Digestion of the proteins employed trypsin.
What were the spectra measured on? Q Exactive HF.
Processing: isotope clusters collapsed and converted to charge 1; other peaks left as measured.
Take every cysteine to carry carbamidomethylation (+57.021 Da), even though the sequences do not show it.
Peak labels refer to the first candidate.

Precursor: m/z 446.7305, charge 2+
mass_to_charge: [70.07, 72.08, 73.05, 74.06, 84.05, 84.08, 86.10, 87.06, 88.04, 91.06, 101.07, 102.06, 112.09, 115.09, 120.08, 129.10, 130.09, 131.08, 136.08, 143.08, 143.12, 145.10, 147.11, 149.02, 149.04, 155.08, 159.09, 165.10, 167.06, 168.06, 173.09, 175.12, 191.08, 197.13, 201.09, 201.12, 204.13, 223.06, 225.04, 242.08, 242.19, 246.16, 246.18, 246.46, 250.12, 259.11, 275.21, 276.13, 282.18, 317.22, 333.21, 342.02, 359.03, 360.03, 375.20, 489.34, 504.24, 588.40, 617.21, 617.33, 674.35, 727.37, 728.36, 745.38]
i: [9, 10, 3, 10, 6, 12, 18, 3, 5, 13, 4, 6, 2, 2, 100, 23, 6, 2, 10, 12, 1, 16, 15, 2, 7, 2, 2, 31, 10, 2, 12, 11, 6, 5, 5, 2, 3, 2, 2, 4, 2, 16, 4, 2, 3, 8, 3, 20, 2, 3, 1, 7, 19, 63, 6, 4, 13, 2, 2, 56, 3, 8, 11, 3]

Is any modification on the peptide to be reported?
Nope.

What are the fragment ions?
175.12: y1
246.16: y2
375.20: y3
504.24: y4
617.33: y5
745.38: y6
276.13: b2
727.37: y6-H2O
728.36: y6-NH3
259.11: b2-NH3
173.09: int. EA-CO
201.09: int. EA
84.05: imm(E-H2O)
86.10: imm(L/I)
101.07: imm(Q)
102.06: imm(E)
112.09: imm(R-NH3)
120.08: imm(F)

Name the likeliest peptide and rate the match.
FQLEEAR
ID confidence: very high
Not ruled out: none close

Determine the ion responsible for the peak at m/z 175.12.
The identity of the m/z 175.12 peak is y1: the last residue (R), charge 1+.

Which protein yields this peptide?
Mitochondrial large ribosomal subunit (BJF96_g984, A0AA45AR48), residues 218 to 224 (shared; other genes: 1).